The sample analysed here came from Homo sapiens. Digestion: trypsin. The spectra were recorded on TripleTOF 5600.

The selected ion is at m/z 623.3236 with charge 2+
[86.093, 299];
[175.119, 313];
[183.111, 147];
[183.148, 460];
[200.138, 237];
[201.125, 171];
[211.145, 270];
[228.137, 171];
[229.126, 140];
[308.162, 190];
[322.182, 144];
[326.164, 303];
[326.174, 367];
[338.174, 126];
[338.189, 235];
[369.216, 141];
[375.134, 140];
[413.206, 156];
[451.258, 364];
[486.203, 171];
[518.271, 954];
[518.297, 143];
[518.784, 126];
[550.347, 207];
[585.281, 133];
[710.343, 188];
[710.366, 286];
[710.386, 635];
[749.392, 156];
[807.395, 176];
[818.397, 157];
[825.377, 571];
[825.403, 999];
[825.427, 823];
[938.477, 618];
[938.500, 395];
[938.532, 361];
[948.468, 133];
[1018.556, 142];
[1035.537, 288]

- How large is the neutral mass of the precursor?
  1244.633 Da; that is (m/z − 1.00728) times 2.

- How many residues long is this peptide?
  10 amino acid residues.

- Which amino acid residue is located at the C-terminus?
  Arginine, R.

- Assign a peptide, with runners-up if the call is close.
  (-17.03)-QVPLDC(+57.02)VLYR (confident, 99%)

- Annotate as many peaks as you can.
  y1 at 175.119; a2 at 183.111; b3 at 308.162; int. PLD at 326.174; int. DC(+57.02)V at 375.134; y6 2+ at 413.206; y3 at 451.258; int. PLDC(+57.02) at 486.203; y8 2+ at 518.271; y5 at 710.366; y6-H2O at 807.395; y6 at 825.403; y7 at 938.477; y8 at 1035.537